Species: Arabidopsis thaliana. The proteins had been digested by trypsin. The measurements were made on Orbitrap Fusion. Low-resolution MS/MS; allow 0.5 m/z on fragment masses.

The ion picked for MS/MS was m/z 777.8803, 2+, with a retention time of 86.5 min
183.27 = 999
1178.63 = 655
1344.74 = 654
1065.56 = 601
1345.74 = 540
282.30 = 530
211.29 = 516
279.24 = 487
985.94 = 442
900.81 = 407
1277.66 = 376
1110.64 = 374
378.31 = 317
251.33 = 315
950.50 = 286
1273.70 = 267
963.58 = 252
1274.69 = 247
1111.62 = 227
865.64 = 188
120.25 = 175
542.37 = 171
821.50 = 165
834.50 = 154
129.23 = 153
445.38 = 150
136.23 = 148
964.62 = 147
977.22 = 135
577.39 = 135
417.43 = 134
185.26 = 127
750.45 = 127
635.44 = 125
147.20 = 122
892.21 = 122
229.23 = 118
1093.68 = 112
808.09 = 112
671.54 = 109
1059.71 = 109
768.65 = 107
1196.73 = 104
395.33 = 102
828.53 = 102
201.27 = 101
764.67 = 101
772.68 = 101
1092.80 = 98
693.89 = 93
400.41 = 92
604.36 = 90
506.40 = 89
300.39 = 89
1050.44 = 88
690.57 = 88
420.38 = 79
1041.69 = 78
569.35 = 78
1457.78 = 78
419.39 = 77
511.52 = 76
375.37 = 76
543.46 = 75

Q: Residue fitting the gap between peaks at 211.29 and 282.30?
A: Observed 71.01, residue mass 71.04, matched to alanine (A).

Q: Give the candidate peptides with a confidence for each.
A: PIAYFEYEFFTK
Posterior probability: 0.99

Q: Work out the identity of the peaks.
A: 183.27 a2; 1344.74 y10; 1345.74 y10 isotope; 282.30 b3; 211.29 b2; 1110.64 y8; 378.31 y3-NH3; 1273.70 y9; 963.58 y7; 1274.69 y9 isotope; 1111.62 y8 isotope; 120.25 F immonium; 542.37 y4; 834.50 y6; 129.23 y1-H2O; 445.38 b4; 136.23 Y immonium; 964.62 y7 isotope; 417.43 a4; 147.20 y1; 1093.68 y8-NH3; 671.54 y5; 395.33 y3; 1457.78 y11; 543.46 y4 isotope